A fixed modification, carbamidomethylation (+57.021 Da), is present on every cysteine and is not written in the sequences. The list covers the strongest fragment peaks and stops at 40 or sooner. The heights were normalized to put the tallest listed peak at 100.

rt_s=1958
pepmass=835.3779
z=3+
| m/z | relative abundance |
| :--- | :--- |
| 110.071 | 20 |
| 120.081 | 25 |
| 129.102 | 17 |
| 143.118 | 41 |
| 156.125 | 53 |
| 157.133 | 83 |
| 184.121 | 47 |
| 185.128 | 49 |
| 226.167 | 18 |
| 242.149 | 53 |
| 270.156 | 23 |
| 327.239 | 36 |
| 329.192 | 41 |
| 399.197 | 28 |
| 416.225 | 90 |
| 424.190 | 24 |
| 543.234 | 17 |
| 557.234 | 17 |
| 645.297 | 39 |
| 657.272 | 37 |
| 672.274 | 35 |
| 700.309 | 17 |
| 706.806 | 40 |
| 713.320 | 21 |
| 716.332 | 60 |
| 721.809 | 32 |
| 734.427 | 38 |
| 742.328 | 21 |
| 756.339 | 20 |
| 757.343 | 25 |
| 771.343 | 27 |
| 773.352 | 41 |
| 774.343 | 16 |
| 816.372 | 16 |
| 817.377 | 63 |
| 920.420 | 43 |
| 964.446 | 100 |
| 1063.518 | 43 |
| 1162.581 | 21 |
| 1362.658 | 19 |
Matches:
#1 ALGISPFHEHAEVVFTANDSGPR, carrying an iron(III) ion in place of three protons (+52.911 Da) at an undetermined site (high, 90%)
Species: Homo sapiens
Observed mass: 2503.112 Da
Peaks accounted for: imm(H) at 110.07; imm(F) at 120.08; a2 at 157.13; b2 at 185.13; b3 at 242.15; y3 at 329.19; y4-NH3 at 399.20; y4 at 416.23; y6 at 645.30; y7 at 716.33; y8 at 817.38; y9 at 964.45; y10 at 1063.52; y11 at 1162.58; y13 at 1362.66

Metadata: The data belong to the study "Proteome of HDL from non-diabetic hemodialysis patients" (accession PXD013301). The specimen is from Homo sapiens. Experimental condition: material: HDL from plasma; clinical group: healthy control (potential kidney donor). Digest: trypsin. Spectra from Q Exactive.